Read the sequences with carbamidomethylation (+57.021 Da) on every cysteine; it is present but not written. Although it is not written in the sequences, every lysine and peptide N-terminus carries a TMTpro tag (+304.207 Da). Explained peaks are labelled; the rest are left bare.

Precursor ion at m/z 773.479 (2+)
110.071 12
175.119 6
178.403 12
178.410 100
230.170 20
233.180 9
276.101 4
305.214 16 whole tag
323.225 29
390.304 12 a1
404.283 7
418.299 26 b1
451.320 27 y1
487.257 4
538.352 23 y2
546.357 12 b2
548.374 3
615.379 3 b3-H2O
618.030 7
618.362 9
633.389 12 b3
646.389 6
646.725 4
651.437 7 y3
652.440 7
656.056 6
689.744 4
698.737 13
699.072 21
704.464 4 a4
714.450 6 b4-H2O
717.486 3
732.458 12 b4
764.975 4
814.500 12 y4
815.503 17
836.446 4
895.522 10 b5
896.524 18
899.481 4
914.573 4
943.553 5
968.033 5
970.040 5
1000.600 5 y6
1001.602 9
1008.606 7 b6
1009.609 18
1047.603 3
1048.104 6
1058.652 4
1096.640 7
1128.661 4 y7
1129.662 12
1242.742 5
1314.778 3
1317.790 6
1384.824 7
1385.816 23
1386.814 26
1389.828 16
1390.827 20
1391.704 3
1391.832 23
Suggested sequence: IQSVYISK (confident, 99%)
PTMs: only the fixed ones; Calculated monoisotopic mass: 1544.9423 Da; Intensity explained: 27%; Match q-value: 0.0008; Source protein: X-ray repair cross-complementing protein 6 (XRCC6, P12956); Location: 67-74; Species: Homo sapiens; Observed mass: 1544.943 Da; Order not shown by the fragments: none

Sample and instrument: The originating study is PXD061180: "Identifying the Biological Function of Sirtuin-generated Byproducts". The analysed material came from Homo sapiens. Sample details: strain: HCT116; material: cell lysate; extract: soluble fraction after 48-58 °C heat gradient; multiplexed treatments: water control, O-acetyl-ADP-ribose, ADP-ribose, nicotinamide, NAD, AMP (1 mM each). The proteins had been digested by trypsin. Acquired on Orbitrap Fusion Lumos with HCD.